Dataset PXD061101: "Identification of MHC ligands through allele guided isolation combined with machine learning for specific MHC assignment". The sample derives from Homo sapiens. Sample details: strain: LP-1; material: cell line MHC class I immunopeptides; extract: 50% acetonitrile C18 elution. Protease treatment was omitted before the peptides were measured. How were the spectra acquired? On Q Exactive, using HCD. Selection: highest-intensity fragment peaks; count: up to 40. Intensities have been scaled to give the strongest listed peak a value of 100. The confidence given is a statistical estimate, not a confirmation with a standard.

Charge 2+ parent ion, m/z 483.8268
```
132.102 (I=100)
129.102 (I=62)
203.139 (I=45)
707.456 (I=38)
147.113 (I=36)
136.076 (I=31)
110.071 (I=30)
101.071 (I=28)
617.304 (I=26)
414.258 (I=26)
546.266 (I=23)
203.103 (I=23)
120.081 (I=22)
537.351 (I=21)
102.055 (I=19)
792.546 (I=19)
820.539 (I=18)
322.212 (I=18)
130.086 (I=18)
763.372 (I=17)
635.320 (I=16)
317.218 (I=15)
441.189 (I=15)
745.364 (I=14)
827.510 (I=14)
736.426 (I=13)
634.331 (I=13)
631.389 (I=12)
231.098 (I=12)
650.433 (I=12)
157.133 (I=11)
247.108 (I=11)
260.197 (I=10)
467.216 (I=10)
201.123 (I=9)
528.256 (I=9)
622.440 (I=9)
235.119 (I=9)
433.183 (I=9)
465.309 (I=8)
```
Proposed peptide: RIAPVIGLK
Match probability: 0.99
Formula: C45H83N13O10
Precursor mass error: +0.5 ppm
Explained intensity: 30%
Bonds covered: 4 of 8
Observed mass: 965.639 Da
Annotation: y1 = 147.11 | y2 = 260.20 | y3 = 317.22 | b5 = 537.35 | b6 = 650.43 | b7 = 707.46 | b8 = 820.54 | y1-H2O = 129.10 | y1-NH3 = 130.09 | a6 = 622.44 | a8 = 792.55